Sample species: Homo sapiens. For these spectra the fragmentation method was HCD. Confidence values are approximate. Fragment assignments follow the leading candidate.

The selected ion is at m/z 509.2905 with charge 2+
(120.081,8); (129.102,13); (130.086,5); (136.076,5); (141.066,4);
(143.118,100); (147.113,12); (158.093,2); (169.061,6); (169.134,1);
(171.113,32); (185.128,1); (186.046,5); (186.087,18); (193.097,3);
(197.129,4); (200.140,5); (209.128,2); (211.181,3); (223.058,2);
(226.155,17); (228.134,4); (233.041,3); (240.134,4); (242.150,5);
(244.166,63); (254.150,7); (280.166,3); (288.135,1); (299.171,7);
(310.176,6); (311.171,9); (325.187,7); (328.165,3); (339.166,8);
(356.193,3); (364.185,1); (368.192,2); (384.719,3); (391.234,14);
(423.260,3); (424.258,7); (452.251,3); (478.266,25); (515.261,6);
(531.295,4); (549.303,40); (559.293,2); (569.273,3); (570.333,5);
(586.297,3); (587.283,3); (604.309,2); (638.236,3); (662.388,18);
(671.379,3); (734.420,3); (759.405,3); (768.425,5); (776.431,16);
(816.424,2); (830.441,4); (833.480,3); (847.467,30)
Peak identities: 147.113 [y1 +K], 244.166 [y2 +P], 391.234 [y3 +F], 478.266 [y4 +S], 549.303 [y5 +A], 662.388 [y6 +L], 776.431 [y7 +N], 847.467 [y8 +A], 171.113 [b2 +GI], 242.150 [b3 +A], 356.193 [b4 +N], 129.102 [y1-H2O], 130.086 [y1-NH3], 226.155 [y2-H2O], 531.295 [y5-H2O], 759.405 [y7-NH3], 830.441 [y8-NH3], 339.166 [b4-NH3], 452.251 [b5-NH3], 143.118 [a2], 158.093 [internal-AN-CO], 185.128 [internal-IA], 186.087 [internal-AN], 200.140 [internal-NL-CO], 228.134 [internal-NL], 299.171 [internal-IAN], 120.081 [imm(F)]
Leading candidate: GIANLASFPK
Estimated confidence: almost certain, 99%
Modified residues: none | Monoisotopic mass: 1016.5655 Da | Error: +0.9 ppm | Intensity explained: 77% | Cleavages seen: 8 of 9 | Protein: Cathepsin K (CTSK, P43235) | Location: 319-328 | Species: Homo sapiens | Precursor neutral mass: 1016.566 Da